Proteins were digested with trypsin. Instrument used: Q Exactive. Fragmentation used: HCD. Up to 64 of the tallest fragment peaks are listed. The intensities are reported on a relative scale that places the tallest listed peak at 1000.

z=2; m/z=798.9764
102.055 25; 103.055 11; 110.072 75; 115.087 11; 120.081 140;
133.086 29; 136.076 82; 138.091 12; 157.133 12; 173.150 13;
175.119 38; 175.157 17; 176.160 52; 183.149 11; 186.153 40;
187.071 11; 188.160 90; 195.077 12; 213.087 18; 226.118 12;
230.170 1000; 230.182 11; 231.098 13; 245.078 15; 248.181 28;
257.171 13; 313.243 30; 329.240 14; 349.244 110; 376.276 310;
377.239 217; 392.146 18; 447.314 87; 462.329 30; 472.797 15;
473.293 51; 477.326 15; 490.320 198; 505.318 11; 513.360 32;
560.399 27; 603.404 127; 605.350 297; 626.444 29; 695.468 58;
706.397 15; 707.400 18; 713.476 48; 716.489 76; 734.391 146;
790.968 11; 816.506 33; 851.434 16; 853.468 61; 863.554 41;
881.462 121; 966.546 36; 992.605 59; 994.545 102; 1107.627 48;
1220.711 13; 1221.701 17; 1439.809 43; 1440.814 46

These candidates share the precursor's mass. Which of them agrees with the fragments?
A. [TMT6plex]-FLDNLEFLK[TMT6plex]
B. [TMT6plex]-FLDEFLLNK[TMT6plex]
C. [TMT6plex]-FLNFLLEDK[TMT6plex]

Choice B, [TMT6plex]-FLDEFLLNK[TMT6plex].

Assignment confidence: 99%
Peak annotations:
y1 376.276
y3 603.404
y4 716.489
y5 863.554
y6 992.605
y8 1220.711
b1 377.239
b2 490.320
b3 605.350
b4 734.391
b5 881.462
b6 994.545
b7 1107.627
y2-NH3 473.293
a1 349.244
a2 462.329
a4 706.397
a5 853.468
a6 966.546
int. DE 245.078
int. DEF 392.146
imm. E 102.055
imm. F 120.081
intact tag 230.170